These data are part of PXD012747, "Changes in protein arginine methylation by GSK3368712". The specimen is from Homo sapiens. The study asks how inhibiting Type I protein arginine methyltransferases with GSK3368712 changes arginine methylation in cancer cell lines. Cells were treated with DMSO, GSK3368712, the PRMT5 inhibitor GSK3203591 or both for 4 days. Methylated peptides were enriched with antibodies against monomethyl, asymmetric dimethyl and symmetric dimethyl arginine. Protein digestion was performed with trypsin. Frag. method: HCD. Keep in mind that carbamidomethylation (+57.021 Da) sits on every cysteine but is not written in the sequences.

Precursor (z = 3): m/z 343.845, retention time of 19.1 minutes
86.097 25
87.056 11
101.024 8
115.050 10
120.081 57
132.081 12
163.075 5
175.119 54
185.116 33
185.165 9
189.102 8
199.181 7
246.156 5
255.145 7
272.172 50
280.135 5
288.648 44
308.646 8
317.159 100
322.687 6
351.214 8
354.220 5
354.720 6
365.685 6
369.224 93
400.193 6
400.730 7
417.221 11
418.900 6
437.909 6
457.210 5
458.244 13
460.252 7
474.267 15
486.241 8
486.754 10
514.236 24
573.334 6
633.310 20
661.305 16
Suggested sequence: GGDR[+14.0157]GGFPPR
Estimated confidence: 99%
Modified residues: methylation on R4
Elemental formula: C44H68N16O13
Monoisotopic mass: 1028.5152 Da
Explained intensity: 57%
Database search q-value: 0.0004
Neutral mass: 1028.513 Da
Order not shown by the fragments: none
Fragment matches:
87.06,a2
115.05,b2
120.08,imm. F
175.12,y1
185.12,y3^2
255.15,y2-NH3
272.17,y2
351.21,y3-H2O
369.22,y3
400.19,b4
400.73,y7^2
458.24,y8^2
486.24,a6
486.75,y9^2
514.24,b6
633.31,a7
661.31,b7